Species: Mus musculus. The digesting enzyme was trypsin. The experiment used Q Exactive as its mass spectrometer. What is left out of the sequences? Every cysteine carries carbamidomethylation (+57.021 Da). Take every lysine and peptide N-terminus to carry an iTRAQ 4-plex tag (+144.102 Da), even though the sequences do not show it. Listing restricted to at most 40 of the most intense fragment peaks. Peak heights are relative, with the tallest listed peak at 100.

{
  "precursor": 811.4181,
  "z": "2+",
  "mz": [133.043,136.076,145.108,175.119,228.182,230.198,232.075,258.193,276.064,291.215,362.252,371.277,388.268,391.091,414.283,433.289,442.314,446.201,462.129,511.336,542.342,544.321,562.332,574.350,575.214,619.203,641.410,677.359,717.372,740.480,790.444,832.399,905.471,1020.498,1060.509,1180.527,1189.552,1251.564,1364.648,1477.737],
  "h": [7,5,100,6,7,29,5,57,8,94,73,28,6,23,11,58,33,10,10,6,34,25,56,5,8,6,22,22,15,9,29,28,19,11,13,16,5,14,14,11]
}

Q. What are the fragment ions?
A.
- immonium C(cam), 133.043
- whole tag, 145.108
- a1, 230.198
- int AC, 232.075
- b1, 258.193
- int CD, 276.064
- y1, 291.215
- y2, 362.252
- b2, 371.277
- int CDD, 391.091
- y3, 433.289
- b3, 442.314
- int ACDD, 462.129
- y4-H2O, 544.321
- y4, 562.332
- y5, 677.359
- b5, 717.372
- y6, 790.444
- b6, 832.399
- y7, 905.471
- y8, 1020.498
- b8, 1060.509
- y9, 1180.527
- b9, 1189.552
- y10, 1251.564
- y11, 1364.648

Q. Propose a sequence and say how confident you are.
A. ILACDDLDEAAK, very high, 99%

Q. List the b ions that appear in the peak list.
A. b1, b2, b3, b5, b6, b8 and b9.

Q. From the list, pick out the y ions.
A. y1, y2, y3, y4, y5, y6, y7, y8, y9, y10 and y11.

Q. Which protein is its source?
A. Succinate--CoA ligase [ADP-forming] subunit beta, mitochondrial (Sucla2, Q9Z2I9), residues 427 to 438.

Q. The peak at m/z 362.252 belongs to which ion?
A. m/z 362.252: y2, the last 2 residues (AK), charge 1+.